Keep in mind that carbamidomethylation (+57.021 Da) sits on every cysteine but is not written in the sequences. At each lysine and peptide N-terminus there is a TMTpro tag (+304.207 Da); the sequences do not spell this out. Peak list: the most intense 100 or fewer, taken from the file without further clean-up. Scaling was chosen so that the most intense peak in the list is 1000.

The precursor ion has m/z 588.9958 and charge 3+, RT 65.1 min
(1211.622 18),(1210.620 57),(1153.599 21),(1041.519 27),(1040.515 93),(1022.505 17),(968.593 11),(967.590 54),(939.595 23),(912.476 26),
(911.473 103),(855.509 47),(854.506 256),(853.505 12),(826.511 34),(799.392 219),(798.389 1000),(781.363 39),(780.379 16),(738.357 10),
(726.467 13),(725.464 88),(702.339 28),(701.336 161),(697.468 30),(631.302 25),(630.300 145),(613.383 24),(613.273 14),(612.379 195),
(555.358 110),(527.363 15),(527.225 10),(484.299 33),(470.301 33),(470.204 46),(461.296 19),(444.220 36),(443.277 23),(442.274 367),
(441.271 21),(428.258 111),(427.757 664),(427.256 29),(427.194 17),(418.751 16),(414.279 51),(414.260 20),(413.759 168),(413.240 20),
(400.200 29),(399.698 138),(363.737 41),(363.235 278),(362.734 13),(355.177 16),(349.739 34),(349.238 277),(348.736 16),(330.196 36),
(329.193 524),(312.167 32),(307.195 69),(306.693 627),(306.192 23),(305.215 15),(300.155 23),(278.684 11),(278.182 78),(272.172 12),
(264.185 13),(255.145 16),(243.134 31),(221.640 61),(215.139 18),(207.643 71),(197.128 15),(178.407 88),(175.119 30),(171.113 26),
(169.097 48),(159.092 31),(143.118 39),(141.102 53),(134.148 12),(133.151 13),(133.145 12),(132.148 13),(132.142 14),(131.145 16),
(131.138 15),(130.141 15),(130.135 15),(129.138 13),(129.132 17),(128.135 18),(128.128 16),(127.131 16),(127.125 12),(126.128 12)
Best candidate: HLGLEIPAWDGPR (secure, 99%)
Precursor error: +0.7 ppm | Share of listed intensity explained: 89% | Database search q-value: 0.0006 | Observed mass: 1763.966 Da
Fragment assignments:
175.12 → y(1)
272.17 → y(2)
329.19 → y(3)
444.22 → y(4)
630.30 → y(5)
701.34 → y(6)
798.39 → y(7)
399.70 → y(7)++
911.47 → y(8)
1040.52 → y(9)
1153.60 → y(10)
1210.62 → y(11)
442.27 → b(1)
221.64 → b(1)++
555.36 → b(2)
278.18 → b(2)++
612.38 → b(3)
306.69 → b(3)++
725.46 → b(4)
363.24 → b(4)++
854.51 → b(5)
427.76 → b(5)++
967.59 → b(6)
484.30 → b(6)++
255.15 → y(2)-NH3
312.17 → y(3)-NH3
427.19 → y(4)-NH3
613.27 → y(5)-NH3
780.38 → y(7)-H2O
781.36 → y(7)-NH3
1022.51 → y(9)-H2O
418.75 → b(5)-H2O++
414.28 → a(1)
527.36 → a(2)
697.47 → a(4)
826.51 → a(5)
939.60 → a(6)
141.10 → int PA-CO
143.12 → int LG-CO
169.10 → int PA
171.11 → int LG
215.14 → int LE-CO
243.13 → int LE
300.16 → int GLE
355.18 → int PAW
413.24 → int LGLE
470.20 → int PAWD
527.23 → int PAWDG
159.09 → imm. W
305.22 → cleaved tag
126.13 → reporter ion
127.13 → reporter ion
127.13 → reporter ion
128.13 → reporter ion
128.14 → reporter ion
129.13 → reporter ion
129.14 → reporter ion
130.14 → reporter ion
130.14 → reporter ion
131.14 → reporter ion
131.15 → reporter ion
132.14 → reporter ion
132.15 → reporter ion
133.15 → reporter ion
133.15 → reporter ion
134.15 → reporter ion
278.68 → b(2)++ 13C
307.20 → b(3)++ 13C
330.20 → y(3) 13C
363.74 → b(4)++ 13C
400.20 → y(7)++ 13C
428.26 → b(5)++ 13C
443.28 → b(1) 13C
613.38 → b(3) 13C
631.30 → y(5) 13C
702.34 → y(6) 13C
726.47 → b(4) 13C
799.39 → y(7) 13C
855.51 → b(5) 13C
912.48 → y(8) 13C
968.59 → b(6) 13C
1041.52 → y(9) 13C
1211.62 → y(11) 13C

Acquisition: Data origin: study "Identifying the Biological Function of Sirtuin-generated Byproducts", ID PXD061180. Sample: Homo sapiens. Conditions of this sample: strain: HCT116; material: cell lysate; extract: soluble fraction after 48-58 °C heat gradient; multiplexed treatments: water control, O-acetyl-ADP-ribose, ADP-ribose, nicotinamide, NAD, AMP (1 mM each). Proteins were proteolysed with trypsin. How were the spectra acquired? On Orbitrap Fusion Lumos, using HCD.